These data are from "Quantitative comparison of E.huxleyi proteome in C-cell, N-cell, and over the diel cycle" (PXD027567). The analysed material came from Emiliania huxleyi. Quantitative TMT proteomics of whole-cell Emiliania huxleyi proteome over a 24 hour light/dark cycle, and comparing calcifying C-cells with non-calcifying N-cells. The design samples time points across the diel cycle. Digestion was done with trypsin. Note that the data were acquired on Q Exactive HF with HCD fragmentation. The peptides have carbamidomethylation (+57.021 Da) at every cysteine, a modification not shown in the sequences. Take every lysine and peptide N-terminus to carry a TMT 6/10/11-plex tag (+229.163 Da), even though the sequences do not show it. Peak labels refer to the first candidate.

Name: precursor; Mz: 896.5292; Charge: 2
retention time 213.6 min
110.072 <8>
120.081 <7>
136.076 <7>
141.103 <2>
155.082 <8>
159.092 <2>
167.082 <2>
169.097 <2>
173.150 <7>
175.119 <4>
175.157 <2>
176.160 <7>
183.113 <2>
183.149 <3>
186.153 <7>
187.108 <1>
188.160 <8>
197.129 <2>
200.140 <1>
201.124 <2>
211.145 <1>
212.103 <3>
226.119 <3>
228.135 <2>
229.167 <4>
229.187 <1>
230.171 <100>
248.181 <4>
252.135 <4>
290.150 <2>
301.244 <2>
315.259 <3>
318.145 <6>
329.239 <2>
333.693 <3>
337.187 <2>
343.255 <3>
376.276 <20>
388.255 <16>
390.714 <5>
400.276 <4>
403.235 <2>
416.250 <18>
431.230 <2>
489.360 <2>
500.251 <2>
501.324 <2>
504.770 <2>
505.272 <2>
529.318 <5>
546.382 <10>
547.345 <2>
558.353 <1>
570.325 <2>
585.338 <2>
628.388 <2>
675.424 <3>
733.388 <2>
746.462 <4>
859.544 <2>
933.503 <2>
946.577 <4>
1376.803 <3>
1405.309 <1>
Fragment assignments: 136.076 is Imm-Y; 159.092 is Imm-W; 230.171 is tag ion; 318.145 is internal-PGY; 376.276 is y(1); 388.255 is a(1); 416.250 is b(1); 431.230 is internal-PGYL; 489.360 is y(2); 546.382 is y(3); 570.325 is b(3); 675.424 is y(4); 733.388 is b(4); 746.462 is y(5); 859.544 is y(6); 933.503 is b(6); 946.577 is y(7); 1376.803 is y(11)
ID: WPGYLSLAEGIK - very strong, 99%
Formula: C80[13C]8H136N16[15N]2O21
Monoisotopic mass: 1791.0337 Da
Precursor error: +5.7 ppm
Backbone bonds with an ion: 10 of 11
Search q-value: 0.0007
Observed mass: 1791.044 Da
Order not fixed by the main ion series: P2-G3